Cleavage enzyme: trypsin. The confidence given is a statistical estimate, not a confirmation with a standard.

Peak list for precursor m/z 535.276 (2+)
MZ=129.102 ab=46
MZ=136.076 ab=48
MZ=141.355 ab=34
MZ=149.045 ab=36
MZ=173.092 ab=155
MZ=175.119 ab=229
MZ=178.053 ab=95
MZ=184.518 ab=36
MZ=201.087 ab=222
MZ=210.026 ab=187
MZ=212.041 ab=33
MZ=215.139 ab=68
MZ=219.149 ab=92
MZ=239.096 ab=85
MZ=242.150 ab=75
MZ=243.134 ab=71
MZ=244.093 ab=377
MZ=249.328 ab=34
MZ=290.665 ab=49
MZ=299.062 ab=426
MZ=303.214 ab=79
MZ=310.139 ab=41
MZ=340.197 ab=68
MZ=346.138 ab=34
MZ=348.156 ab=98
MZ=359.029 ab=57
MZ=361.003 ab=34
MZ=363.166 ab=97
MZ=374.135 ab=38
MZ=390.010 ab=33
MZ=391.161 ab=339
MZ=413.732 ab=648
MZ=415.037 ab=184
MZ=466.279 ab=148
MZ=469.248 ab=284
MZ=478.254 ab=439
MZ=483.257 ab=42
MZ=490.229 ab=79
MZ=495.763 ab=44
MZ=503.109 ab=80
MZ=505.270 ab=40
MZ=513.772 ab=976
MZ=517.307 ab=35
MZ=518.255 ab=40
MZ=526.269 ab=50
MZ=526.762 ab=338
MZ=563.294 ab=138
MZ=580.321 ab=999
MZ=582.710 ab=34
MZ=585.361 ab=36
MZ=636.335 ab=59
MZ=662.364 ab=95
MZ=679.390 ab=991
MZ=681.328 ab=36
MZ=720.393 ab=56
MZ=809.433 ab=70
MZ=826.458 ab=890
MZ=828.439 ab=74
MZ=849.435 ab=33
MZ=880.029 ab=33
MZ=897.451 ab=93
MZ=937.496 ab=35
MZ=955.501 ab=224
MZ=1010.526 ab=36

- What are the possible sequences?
  * [Carbamyl]-AEFVNYKR - 0.85
* none of these - 0.15

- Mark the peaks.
  136.08 (imm. Y); 175.12 (y1); 244.09 (b2); 290.67 (y4^2); 303.21 (y2); 340.20 (y5^2); 363.17 (a3); 391.16 (b3); 413.73 (y6^2); 466.28 (y3); 469.25 (y7-H2O^2); 478.25 (y7^2); 490.23 (b4); 526.27 (precursor-H2O^2); 526.76 (precursor-NH3^2); 563.29 (y4-NH3); 580.32 (y4); 662.36 (y5-NH3); 679.39 (y5); 809.43 (y6-NH3); 826.46 (y6); 937.50 (y7-H2O); 955.50 (y7)

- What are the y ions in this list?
  y1, y2, y3, y4, y5, y6 and y7.

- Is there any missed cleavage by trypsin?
  1 found, after K7.

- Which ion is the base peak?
  You are looking at y4 at m/z 580.321, which corresponds to the last 4 residues (NYKR), charge 1+.